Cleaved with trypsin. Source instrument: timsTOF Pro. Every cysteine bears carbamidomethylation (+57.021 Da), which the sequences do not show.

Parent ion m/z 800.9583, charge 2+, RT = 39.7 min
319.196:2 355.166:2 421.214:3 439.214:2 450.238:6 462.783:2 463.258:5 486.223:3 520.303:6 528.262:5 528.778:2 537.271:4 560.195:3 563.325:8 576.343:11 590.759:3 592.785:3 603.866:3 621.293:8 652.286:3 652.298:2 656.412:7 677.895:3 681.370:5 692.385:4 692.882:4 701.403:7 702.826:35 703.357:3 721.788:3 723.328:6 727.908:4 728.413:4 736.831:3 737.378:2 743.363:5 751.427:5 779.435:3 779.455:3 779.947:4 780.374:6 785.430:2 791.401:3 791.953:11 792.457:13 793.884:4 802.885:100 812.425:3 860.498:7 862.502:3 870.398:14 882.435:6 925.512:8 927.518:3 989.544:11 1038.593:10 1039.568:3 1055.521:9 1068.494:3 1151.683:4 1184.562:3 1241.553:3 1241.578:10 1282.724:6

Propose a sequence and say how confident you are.
  VTPQRTEIIIMATK [firm, 99%]

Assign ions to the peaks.
  319.196 y3
  450.238 y4
  463.258 b8++
  563.325 y5
  576.343 b10++
  692.385 y12-NH3++
  692.882 y12-NH3++ isotope
  727.908 b13++
  728.413 b13++ isotope
  751.427 y13++
  791.953 p-H2O++
  792.457 p-NH3++
  812.425 b7
  925.512 b8
  1038.593 b9
  1151.683 b10
  1282.724 b11

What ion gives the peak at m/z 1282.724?
mz=1282.724; ion=b11; description=the first 11 residues (VTPQRTEIIIM), charge 1+